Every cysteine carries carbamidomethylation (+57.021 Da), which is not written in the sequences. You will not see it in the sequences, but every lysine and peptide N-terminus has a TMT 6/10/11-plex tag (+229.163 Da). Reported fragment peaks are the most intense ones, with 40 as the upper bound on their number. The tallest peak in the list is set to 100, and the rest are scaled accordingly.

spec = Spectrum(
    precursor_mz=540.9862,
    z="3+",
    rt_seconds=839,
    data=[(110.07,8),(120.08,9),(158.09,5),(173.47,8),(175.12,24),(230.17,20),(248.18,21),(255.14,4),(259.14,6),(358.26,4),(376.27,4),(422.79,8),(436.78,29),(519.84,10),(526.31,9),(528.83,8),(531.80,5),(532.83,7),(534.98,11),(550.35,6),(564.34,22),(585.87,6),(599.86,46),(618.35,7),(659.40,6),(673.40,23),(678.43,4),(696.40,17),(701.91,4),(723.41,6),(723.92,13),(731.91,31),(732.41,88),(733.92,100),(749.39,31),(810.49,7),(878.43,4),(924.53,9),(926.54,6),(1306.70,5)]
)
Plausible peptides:
1. GVKEPSAAFTR (99%)
PTMs: only the fixed ones | Formula: C67[13C]8H123N17[15N]2O20 | Calculated mass: 1619.9401 Da | Precursor mass error: -2.0 ppm | Share of listed intensity explained: 41% | Source protein: Alpha-aminoadipate reductase (CTHT_0055440, G0SC05) | Location: 788-798 | Protein's organism: Chaetomium thermophilum | Measured neutral mass: 1619.937 Da
Marked peaks: 120.08 imm(F); 158.09 y1-NH3; 175.12 y1; 230.17 cleaved tag; 259.14 y2-NH3; 358.26 a2; 436.78 b4++; 528.83 b6++; 534.98 precursor-H2O+++; 564.34 b7++; 599.86 b8++; 618.35 y9++; 673.40 b9++; 723.92 b10++; 749.39 y7; 878.43 y8

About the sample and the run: Sample organism: Thermochaetoides thermophila. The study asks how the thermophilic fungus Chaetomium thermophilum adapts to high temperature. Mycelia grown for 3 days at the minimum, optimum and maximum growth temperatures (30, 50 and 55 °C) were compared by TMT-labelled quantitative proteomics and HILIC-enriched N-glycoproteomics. Experimental condition: strain: CGMCC 3.17990; material: mycelium; medium: CCM medium; time: 3 days growth; temperature: 30, 50 and 55 °C mixed in one TMT set; fraction: 17. Protein digestion was performed with trypsin. Precursors were fragmented using HCD; instrument: Q Exactive Plus.